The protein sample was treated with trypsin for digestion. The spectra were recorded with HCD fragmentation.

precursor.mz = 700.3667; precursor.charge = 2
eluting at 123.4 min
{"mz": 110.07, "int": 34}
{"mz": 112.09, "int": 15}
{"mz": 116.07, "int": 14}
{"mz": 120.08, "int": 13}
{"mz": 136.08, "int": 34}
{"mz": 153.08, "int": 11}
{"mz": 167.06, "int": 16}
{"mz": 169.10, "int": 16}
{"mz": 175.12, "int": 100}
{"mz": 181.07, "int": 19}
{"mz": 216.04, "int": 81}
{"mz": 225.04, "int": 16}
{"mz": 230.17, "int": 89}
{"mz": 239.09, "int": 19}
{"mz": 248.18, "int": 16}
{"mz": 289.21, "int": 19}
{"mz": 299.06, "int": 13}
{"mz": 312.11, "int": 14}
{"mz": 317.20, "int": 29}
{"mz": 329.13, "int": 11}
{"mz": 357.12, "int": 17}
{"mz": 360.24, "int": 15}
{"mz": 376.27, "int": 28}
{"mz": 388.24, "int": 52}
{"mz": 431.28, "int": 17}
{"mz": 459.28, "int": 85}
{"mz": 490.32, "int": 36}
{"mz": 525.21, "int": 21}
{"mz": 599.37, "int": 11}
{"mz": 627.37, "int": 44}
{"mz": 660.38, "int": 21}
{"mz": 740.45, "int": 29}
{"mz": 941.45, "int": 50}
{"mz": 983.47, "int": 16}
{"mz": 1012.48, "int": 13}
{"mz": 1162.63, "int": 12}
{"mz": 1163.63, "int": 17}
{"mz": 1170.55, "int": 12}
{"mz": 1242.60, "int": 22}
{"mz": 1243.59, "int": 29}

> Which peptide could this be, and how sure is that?
[+229.1629]-SAAPAIY[+79.9663]LER
Probability: 99%

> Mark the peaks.
112.09,imm R-NH3
136.08,imm Y
169.10,int(AP)
175.12,y1
216.04,imm Y(ph)
230.17,tag ion
289.21,a1
317.20,b1
329.13,int(IY[+79.9663]-CO)
357.12,int(IY[+79.9663])
360.24,a2
388.24,b2
431.28,a3
459.28,b3
525.21,int(PAIY[+79.9663])
599.37,a5
627.37,b5
740.45,b6
941.45,y7
983.47,b7
1012.48,y8

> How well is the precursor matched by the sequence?
Using the theoretical m/z of 700.3628, one obtains an error of +5.5 ppm.

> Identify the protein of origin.
Leucine-rich repeat transmembrane neuronal protein 4 (Lrrtm4, Q80XG9), residues 578 to 587.